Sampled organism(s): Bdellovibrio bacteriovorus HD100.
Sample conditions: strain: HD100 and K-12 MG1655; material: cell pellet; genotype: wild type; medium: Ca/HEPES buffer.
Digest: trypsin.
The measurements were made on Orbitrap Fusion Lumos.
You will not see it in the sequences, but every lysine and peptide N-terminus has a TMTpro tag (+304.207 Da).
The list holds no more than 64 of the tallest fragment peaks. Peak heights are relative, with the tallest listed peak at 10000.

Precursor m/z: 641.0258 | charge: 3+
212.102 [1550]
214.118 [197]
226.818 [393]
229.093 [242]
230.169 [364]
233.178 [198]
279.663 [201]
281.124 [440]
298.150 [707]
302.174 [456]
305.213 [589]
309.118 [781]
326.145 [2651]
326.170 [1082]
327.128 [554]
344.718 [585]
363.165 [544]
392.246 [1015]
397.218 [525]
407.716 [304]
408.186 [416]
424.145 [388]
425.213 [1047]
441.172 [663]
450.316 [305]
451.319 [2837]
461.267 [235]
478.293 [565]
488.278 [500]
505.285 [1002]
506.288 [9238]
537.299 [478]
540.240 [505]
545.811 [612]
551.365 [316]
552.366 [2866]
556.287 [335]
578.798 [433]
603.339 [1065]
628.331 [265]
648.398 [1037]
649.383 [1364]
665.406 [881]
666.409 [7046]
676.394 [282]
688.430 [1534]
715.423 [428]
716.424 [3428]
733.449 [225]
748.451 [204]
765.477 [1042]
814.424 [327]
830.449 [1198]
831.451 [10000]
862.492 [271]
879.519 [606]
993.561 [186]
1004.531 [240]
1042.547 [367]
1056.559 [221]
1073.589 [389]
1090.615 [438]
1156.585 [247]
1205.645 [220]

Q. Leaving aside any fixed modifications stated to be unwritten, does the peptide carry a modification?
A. None.

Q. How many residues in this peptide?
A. A total of 12 residues.

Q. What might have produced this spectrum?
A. SNPIDPNNVNTK, secure, 99%

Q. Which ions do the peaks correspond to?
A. 212.102 NP internal | 214.118 NV internal | 229.093 NN internal | 305.213 intact tag | 326.145 PNN internal | 326.170 PID internal | 327.128 DPN internal | 392.246 b1 | 425.213 PNNV internal | 441.172 DPNN internal | 451.319 y1 | 478.293 a2 | 488.278 b2-H2O | 506.288 b2 | 537.299 y7-NH3 2+ | 545.811 y7 2+ | 552.366 y2 | 603.339 b3 | 648.398 y3-H2O | 649.383 y3-NH3 | 666.409 y3 | 688.430 a4 | 716.424 b4 | 748.451 y4-NH3 | 765.477 y4 | 814.424 b5-NH3 | 831.451 b5 | 862.492 y5-NH3 | 879.519 y5 | 993.561 y6 | 1042.547 b7 | 1073.589 y7-NH3 | 1090.615 y7 | 1156.585 b8 | 1205.645 y8

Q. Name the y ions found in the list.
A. y1, y2, y3, y4, y5, y6, y7 and y8.